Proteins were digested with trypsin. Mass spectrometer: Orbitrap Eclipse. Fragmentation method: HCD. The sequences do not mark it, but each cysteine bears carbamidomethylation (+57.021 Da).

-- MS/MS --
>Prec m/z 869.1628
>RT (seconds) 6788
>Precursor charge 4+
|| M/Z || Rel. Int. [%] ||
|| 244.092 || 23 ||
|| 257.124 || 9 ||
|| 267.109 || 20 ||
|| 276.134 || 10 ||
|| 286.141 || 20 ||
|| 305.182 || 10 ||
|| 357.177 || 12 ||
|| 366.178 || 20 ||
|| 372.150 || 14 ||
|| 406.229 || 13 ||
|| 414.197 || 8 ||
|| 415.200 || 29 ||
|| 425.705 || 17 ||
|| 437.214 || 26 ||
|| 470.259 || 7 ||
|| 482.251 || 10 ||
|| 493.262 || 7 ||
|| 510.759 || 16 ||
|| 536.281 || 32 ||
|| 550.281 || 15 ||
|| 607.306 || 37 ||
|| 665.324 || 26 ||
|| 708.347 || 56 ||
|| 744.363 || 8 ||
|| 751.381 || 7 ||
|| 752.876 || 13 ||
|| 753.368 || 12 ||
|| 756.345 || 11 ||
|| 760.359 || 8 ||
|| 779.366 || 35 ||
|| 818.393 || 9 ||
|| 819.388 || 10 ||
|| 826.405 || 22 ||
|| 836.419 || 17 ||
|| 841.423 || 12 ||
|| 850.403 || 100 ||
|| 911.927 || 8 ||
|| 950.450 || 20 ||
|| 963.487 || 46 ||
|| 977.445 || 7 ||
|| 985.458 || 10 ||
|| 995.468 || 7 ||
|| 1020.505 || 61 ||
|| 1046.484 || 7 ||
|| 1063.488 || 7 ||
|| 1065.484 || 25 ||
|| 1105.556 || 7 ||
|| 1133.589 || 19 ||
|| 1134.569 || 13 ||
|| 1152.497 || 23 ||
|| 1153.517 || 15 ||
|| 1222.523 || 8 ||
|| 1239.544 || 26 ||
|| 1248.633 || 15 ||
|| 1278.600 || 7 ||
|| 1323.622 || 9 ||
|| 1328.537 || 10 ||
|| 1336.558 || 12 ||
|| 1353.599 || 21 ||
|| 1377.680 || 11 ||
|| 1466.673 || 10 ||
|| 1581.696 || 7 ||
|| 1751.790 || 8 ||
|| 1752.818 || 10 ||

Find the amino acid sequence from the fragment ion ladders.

The 4+ precursor at m/z 869.1628 corresponds to a neutral mass of 3472.622 Da.

From the C-terminus, the y series, with water plus one proton (19.018) as its origin:
y 305.182: +286.164 = an open gap
y 406.229: +101.047 = T
y 493.262: +87.033 = S
y 550.281: +57.019 = G
y 607.306: +57.025 = G
y 708.347: +101.041 = T
y 836.419: +128.072 = Q
y 950.450: +114.031 = N
y 1065.484: +115.034 = D
y 1152.497: +87.013 = S
y 1239.544: +87.047 = S
y 1353.599: +114.055 = N
y 1466.673: +113.074 = L/I
y 1581.696: +115.023 = D
y 1751.790: +170.094 = a gap that may be A + V, or G + L/I (this step gives no order)
From the last y ion to the intact peptide (MH+): 1721.84 = an open gap

b ladder (N-terminus first), start = proton (1.007):
b2 267.109: +266.102 = a gap that may be E + H (this step gives no order)
b3 366.178: +99.069 = V
b4 437.214: +71.036 = A
b5 536.281: +99.067 = V
b6 665.324: +129.043 = E
b7 779.366: +114.042 = N
b8 850.403: +71.037 = A
b9 963.487: +113.084 = L/I
b10 1020.505: +57.018 = G
b11 1133.589: +113.084 = L/I
b12 1248.633: +115.044 = D

b 1248.633 plus y 1751.790 differs from the neutral mass plus two protons by 474.21 = an open gap

So far the sequence reads (266.102 Da)VAVENALGLD(474.21 Da)(170.094 Da)DLNSSDNQTGGST(286.164 Da), with masses in place of the unread parts. L = Leu or Ile.

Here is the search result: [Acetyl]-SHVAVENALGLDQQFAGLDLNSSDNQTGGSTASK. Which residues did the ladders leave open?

Gap 266.102 -> [Acetyl]-SH (266.102)
Gap 474.21 -> QQFA (474.223)
Gap 170.094 -> GL (170.106)
Gap 286.164 -> ASK (286.164)
Calculated mass 3472.634 Da; observed 3472.622 Da.

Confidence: secure
Fragment assignments: int. EN = 244.092, int. QQ = 257.124, b2 = 267.109, int. QF = 276.134, int. GLD = 286.141, y3 = 305.182, int. LDQ = 357.177, b3 = 366.178, int. DQQ = 372.150, y4 = 406.229, int. AVEN = 414.197, b8^2 = 425.705, b4 = 437.214, b9^2 = 482.251, y5 = 493.262, b10^2 = 510.759, b5 = 536.281, y6 = 550.281, y7 = 607.306, b6 = 665.324, y8 = 708.347, b14-NH3^2 = 744.363, b14^2 = 752.876, b7 = 779.366, y9-H2O = 818.393, y9-NH3 = 819.388, b15^2 = 826.405, y9 = 836.419, b8 = 850.403, y19^2 = 911.927, y10 = 950.450, b9 = 963.487, y20^2 = 985.458, b10 = 1020.505, y11 = 1065.484, b11 = 1133.589, y12 = 1152.497, y13-NH3 = 1222.523, y13 = 1239.544, b12 = 1248.633, y14-NH3 = 1336.558, y14 = 1353.599, y15 = 1466.673, y16 = 1581.696, y18 = 1751.790